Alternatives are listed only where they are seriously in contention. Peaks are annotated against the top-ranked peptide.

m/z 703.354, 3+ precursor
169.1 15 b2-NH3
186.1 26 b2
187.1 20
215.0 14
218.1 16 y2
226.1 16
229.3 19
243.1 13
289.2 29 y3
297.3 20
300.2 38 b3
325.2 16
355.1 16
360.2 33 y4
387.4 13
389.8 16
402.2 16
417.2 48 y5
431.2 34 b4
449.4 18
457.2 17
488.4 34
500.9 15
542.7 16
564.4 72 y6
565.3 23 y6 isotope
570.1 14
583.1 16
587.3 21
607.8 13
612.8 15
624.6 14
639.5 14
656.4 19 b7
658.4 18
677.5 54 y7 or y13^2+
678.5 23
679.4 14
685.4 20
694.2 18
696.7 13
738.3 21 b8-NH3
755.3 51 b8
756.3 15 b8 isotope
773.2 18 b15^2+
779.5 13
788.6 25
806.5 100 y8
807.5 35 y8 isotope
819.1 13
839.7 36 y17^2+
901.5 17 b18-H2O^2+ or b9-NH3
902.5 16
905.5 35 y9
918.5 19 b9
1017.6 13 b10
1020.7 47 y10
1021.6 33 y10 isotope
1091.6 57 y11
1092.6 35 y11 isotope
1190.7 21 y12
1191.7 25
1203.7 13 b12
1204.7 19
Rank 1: ANNMPAGVYVADVELFGAAAK
Estimated confidence: 99%
Runners-up: none found
Modified residues: none | Chemical formula: C94H146N24O29S | Monoisotopic mass: 2107.0408 Da | Explained intensity: 62% | Cleavages seen: 15 of 20 | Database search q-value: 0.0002 | From protein: Peptidase S1 and S6 chymotrypsin/Hap (Ccel_1890, B8I395) | Organism: Ruminiclostridium cellulolyticum

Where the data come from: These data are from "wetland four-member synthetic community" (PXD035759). enzyme=trypsin. Tandem mass spectra were obtained on LTQ Orbitrap Elite by means of HCD fragmentation. Fragment m/z values are accurate only to about 0.5.